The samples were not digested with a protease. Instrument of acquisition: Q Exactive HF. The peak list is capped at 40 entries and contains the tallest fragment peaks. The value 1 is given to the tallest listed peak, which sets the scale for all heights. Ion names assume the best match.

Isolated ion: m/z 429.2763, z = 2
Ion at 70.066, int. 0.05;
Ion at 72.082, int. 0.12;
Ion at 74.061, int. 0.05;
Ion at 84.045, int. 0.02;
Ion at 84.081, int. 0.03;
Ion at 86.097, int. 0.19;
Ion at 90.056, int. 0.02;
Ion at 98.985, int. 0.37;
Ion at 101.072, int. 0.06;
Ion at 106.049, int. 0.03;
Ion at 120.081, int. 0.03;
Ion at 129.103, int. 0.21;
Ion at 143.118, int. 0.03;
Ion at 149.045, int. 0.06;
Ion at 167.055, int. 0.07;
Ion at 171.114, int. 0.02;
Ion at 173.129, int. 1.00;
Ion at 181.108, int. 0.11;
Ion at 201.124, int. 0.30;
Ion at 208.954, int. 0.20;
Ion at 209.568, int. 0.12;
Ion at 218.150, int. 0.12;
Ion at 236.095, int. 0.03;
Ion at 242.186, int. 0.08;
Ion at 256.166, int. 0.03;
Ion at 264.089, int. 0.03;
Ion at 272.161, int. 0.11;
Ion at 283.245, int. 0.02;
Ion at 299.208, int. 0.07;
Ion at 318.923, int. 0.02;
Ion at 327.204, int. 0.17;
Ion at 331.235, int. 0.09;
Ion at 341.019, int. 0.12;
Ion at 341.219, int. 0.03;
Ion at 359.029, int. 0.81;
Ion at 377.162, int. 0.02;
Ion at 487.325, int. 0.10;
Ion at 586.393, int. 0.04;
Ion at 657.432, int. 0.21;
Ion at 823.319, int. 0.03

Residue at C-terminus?
Alanine, symbol A.

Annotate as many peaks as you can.
Imm-V 72.082, a1 74.061, Imm-K-NH3 84.081, Imm-L/I 86.097, y1 90.056, int(VA-CO) 143.118, int(VA) 171.114, a2 173.129, b2 201.124, y2 218.150, int(IK) 242.186, int(VGV) 256.166, b3 272.161, int(VAVG) 327.204, y3 331.235, y5 487.325, y6 586.393, y7 657.432

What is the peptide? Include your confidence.
TVAVGVIKA - 0.99

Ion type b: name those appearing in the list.
b2 and b3.

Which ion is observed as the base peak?
The ion a2 gives the peak at m/z 173.129; it corresponds to the first 2 residues (TV), charge 1+, minus CO.